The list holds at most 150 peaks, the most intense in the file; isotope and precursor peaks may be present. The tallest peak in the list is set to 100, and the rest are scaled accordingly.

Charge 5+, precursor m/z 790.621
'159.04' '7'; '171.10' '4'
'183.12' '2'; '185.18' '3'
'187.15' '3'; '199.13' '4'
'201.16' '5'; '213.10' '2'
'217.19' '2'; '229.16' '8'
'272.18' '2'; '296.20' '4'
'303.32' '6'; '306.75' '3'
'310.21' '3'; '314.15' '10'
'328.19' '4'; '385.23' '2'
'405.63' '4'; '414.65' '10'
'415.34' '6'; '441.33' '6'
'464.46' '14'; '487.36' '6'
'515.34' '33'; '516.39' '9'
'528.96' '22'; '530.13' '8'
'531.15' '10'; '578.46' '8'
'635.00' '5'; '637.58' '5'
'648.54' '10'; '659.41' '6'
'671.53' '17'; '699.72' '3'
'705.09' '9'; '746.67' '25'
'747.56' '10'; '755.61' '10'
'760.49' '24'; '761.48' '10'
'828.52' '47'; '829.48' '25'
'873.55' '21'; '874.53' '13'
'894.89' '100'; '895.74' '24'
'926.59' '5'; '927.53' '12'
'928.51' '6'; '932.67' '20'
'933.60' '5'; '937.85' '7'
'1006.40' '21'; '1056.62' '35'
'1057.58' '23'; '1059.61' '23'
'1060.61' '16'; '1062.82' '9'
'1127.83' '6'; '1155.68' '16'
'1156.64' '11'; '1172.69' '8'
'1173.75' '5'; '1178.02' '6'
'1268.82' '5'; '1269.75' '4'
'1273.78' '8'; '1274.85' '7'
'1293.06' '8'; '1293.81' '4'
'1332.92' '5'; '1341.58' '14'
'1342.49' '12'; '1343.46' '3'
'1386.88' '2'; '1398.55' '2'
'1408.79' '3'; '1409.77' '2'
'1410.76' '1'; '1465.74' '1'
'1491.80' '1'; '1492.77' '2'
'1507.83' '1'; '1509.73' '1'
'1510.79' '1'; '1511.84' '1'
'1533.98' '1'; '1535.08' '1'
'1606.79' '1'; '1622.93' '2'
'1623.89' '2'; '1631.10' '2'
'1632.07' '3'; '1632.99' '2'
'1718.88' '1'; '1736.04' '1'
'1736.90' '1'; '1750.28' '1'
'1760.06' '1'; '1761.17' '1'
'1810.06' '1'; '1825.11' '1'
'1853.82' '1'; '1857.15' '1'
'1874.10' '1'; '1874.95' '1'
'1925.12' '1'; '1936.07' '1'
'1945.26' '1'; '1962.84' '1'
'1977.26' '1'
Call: TRGSIPTDVEVLPTETEIHNEPFLTLWLTQVERK
How sure: 99%
Mods: none; Intensity explained: 64%; Backbone bonds with an ion: 20 of 33; Source protein: Proliferation marker protein Ki-67 (MKI67, P46013); Location: 422-455
Assigned peaks: {"303.32": "y2", "659.41": "y5", "760.49": "y6", "873.55": "y7", "1059.61": "y8", "1172.69": "y9", "1273.78": "y10", "637.58": "y10²⁺", "1386.88": "y11", "1631.10": "y13", "1760.06": "y14", "1874.10": "y15", "1006.40": "y16²⁺", "1062.82": "y17²⁺", "1341.58": "y22²⁺", "894.89": "y22³⁺", "515.34": "b5", "306.75": "b6²⁺", "414.65": "b8²⁺", "927.53": "b9", "464.46": "b9²⁺", "1056.62": "b10", "528.96": "b10²⁺", "1155.68": "b11", "578.46": "b11²⁺", "1268.82": "b12", "635.00": "b12²⁺", "385.23": "b4-NH3", "487.36": "a5", "828.52": "b8 or y20³⁺", "159.04": "W immonium", "516.39": "b5 M+1", "761.48": "y6 M+1", "874.53": "y7 M+1", "928.51": "b9 M+1", "1057.58": "b10 M+1", "1060.61": "y8 M+1", "1156.64": "b11 M+1", "1173.75": "y9 M+1", "1269.75": "b12 M+1", "1274.85": "y10 M+1", "1632.07": "y13 M+1", "1761.17": "y14 M+1", "1874.95": "y15 M+1"}

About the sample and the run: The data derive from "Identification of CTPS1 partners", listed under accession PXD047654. The analysed material came from Homo sapiens. Sample conditions: strain: HEK293T; material: cells; extract: GFP-Trap immunoprecipitate, on-bead tryptic digest. The digestion used trypsin. Tandem mass spectra were obtained on Orbitrap Fusion by means of HCD fragmentation. The fragment scans are low resolution (about ±0.5 m/z).